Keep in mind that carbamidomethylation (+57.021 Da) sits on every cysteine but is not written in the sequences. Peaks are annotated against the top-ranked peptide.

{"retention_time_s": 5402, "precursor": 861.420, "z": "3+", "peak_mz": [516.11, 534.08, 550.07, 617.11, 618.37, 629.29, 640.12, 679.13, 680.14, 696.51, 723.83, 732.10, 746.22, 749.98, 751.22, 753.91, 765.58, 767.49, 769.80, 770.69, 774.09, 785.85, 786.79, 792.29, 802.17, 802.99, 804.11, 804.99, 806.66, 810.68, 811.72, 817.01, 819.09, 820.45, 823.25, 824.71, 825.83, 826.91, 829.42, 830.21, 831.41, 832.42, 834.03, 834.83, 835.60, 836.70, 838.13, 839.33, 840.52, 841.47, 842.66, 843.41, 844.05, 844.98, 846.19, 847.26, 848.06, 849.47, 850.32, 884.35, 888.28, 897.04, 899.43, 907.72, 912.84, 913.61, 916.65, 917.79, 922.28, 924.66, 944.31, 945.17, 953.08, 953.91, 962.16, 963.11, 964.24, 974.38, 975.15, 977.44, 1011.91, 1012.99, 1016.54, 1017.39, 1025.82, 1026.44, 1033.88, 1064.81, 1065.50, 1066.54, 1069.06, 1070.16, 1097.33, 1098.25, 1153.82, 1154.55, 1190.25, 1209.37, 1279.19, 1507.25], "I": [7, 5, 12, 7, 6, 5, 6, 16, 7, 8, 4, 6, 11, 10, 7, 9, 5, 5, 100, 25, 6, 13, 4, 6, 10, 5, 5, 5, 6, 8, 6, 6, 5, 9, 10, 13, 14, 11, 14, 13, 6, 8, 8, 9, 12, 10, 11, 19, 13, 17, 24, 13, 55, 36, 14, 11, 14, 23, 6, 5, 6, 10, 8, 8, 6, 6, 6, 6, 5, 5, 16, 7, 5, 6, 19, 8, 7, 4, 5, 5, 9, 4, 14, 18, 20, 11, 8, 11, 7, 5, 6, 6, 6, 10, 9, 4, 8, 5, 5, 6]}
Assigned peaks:
y6 746.22
y14++ 785.85
y18++ 1017.39
b5 550.07
y15++ or y7-H2O 843.41
Leading candidate: VYDN[Deamidated]GSIFDPAVLDLTDEDLLEK (low, 50%)
Neutral mass: 2581.238 Da

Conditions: Protein digestion was performed with trypsin. The spectra were recorded with CID fragmentation. Fragments were measured at unit resolution, so match them within 0.5 m/z.